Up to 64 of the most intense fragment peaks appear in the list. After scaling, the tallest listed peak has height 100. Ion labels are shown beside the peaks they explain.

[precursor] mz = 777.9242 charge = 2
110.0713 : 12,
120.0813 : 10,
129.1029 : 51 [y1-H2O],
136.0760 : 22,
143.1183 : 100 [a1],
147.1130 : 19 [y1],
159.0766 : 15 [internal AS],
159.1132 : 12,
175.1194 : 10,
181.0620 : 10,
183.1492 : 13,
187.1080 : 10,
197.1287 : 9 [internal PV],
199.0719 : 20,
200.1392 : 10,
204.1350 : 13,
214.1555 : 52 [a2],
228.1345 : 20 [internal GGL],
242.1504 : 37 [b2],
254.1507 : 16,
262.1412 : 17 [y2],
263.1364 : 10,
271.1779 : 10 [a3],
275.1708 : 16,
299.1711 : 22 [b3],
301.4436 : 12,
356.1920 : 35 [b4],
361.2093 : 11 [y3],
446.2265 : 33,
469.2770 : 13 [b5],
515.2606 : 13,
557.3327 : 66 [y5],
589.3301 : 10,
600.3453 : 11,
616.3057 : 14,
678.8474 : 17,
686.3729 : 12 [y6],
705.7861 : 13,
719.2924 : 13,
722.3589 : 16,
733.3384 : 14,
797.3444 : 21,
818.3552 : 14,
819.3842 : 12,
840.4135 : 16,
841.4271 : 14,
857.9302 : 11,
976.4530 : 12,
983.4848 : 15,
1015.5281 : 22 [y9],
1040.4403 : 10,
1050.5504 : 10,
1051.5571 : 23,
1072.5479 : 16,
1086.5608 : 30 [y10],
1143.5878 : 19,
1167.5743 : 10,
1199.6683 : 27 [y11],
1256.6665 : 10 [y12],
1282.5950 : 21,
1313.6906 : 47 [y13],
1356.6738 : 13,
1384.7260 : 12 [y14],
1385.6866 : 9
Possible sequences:
- (cam)-IAGGLASELEPVVDK (confidence 0.85)
Molecular formula: C68H115N17O24; Calculated monoisotopic mass: 1553.8301 Da; Error: +2.4 ppm; Share of listed intensity explained: 52%; Bond coverage: 11 of 14; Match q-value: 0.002; Precursor neutral mass: 1553.834 Da

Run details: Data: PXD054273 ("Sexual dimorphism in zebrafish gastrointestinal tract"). The sample originates from Danio rerio. Experimental condition: material: gastrointestinal tract. Protein cleavage by trypsin. Peptides were fragmented with HCD and the spectra were recorded on Q Exactive HF.